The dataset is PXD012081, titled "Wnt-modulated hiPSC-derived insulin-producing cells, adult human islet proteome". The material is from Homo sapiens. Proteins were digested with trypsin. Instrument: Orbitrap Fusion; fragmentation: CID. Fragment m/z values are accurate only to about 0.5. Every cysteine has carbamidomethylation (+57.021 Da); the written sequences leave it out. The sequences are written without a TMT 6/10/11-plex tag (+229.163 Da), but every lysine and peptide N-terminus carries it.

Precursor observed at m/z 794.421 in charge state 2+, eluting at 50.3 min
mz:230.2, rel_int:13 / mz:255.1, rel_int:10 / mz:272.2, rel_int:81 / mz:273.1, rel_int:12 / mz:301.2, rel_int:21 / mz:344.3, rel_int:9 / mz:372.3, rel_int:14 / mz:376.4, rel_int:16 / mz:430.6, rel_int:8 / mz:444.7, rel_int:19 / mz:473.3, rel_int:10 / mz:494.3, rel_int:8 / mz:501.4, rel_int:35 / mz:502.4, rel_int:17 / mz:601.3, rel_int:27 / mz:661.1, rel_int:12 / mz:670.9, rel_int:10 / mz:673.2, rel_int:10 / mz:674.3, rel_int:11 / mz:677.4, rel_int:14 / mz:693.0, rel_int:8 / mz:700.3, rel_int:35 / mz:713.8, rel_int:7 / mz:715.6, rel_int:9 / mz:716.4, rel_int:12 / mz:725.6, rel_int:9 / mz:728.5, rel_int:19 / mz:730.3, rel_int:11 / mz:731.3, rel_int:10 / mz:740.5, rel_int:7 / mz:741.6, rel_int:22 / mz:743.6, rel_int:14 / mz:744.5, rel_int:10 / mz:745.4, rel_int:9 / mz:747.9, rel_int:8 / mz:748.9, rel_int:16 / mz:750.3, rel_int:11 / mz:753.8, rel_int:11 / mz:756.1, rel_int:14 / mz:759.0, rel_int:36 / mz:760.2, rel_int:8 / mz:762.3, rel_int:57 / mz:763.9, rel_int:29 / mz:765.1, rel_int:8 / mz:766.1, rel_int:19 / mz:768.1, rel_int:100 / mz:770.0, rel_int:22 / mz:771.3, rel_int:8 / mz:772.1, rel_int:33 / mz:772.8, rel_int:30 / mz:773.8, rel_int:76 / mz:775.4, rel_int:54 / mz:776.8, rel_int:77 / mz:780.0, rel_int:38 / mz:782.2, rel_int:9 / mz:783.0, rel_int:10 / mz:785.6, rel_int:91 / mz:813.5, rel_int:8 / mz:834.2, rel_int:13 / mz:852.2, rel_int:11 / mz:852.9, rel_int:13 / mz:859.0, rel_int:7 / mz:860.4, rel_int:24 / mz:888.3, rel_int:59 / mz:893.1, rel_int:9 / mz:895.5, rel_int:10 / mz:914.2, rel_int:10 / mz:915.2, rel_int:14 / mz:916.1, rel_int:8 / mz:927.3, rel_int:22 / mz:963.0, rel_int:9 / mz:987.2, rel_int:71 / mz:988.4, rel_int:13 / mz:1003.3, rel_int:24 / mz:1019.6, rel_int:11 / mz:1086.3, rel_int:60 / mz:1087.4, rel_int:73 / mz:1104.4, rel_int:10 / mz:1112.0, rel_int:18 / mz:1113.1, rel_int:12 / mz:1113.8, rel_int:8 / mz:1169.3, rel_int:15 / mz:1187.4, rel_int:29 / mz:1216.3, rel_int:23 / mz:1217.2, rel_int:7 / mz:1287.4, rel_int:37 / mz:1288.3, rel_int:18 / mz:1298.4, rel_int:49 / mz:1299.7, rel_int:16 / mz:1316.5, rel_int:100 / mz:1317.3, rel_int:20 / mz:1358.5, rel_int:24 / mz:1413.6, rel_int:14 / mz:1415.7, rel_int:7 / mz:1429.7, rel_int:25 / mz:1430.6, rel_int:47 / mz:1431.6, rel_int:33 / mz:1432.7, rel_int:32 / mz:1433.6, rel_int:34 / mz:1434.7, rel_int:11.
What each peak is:
272.2,y2+ +PR
601.3,y5+ +VTQ(deam)
700.3,y6+ +V
813.5,y7+ +I
927.3,y8+ +N
1087.4,y9+ +C
1216.3,y10+ +E
1287.4,y11+ +A
301.2,b1+ +A
372.3,b2+ +A
501.4,b3+ +E
661.1,b4+ +C
775.4,b5+ +N
888.3,b6+ +I
987.2,b7+ +V
1086.3,b8+ +V
1187.4,b9+ +T
1316.5,b10+ +Q(deam)
1413.6,b11+ +P
344.3,a2+
473.3,a3+
785.6,precursor-H2O++
988.4,b7+ iso1
1217.2,y10+ iso1
1288.3,y11+ iso1
1317.3,b10+ iso1
ID: AAECNIVVTQ(deam)PR - 0.99
Formula: C64[13C]4H115N18[15N]O22S | Theoretical neutral mass: 1586.8289 Da | Intensity explained: 40% | Organism: Homo sapiens | Precursor neutral mass: 1586.827 Da